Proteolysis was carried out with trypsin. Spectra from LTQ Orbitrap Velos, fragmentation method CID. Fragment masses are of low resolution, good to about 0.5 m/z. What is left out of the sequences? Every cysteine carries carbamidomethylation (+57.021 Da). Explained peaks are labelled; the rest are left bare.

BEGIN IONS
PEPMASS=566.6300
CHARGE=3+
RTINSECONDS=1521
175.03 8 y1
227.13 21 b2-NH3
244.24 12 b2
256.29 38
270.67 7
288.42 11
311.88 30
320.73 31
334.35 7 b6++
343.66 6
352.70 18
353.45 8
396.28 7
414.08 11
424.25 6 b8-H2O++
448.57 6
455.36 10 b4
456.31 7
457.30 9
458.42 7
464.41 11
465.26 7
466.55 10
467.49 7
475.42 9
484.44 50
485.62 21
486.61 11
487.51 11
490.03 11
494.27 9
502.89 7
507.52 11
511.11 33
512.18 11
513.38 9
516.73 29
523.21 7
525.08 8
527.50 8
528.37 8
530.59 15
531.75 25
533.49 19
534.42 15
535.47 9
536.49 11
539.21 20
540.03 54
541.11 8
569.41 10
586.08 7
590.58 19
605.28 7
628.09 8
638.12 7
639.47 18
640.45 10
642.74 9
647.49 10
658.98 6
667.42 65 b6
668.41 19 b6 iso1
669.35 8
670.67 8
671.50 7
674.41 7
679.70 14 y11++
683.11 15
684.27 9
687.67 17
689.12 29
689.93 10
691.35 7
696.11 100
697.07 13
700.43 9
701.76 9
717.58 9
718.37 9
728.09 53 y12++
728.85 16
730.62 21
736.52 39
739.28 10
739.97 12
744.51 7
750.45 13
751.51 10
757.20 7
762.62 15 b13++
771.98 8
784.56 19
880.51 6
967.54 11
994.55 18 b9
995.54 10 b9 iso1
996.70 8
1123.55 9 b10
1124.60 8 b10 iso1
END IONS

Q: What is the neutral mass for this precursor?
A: Neutral mass: 1696.868 Da; formula: (m/z − 1.00728) × 3.

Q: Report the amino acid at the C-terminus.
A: That is arginine (R).

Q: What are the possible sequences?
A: SRPNLVPTEEPM(ox)RR
Match confidence: 99%
Could also be: -

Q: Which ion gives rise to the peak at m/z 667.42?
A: Peak at m/z 667.42, assigned b6: the first 6 residues (SRPNLV), charge 1+.